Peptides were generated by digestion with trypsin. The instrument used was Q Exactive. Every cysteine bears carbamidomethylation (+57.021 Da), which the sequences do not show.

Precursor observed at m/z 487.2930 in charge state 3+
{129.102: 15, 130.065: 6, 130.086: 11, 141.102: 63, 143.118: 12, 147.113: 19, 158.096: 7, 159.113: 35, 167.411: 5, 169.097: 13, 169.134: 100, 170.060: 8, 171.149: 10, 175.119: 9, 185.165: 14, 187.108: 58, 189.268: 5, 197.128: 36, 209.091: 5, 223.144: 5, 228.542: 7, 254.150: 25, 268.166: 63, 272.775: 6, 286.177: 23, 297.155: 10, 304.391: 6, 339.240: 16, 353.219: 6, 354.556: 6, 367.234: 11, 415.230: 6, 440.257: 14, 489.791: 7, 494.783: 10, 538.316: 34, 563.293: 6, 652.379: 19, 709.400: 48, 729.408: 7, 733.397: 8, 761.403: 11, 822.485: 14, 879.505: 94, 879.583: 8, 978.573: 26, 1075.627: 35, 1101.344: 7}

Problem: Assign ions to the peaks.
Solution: y1 +K (147.113); y6 (652.379); y7 +G (709.400); y8 +I (822.485); y9 +G (879.505); y9^2 (440.257); y10 +V (978.573); y10^2 (489.791); y11 +P (1075.627); y11^2 (538.316); b2 +VS (187.108); b3 +V (286.177); y1-H2O (129.102); y1-NH3 (130.086); b2-H2O (169.097); b3-H2O (268.166); b4-H2O (367.234); a2 (159.113); int(VP-CO) (169.134); int(VP) (197.128); int(PVG) (254.150); int(VPVG) (353.219)

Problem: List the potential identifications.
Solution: VSVVPVGIGPHASLK
Chance of being right: 99%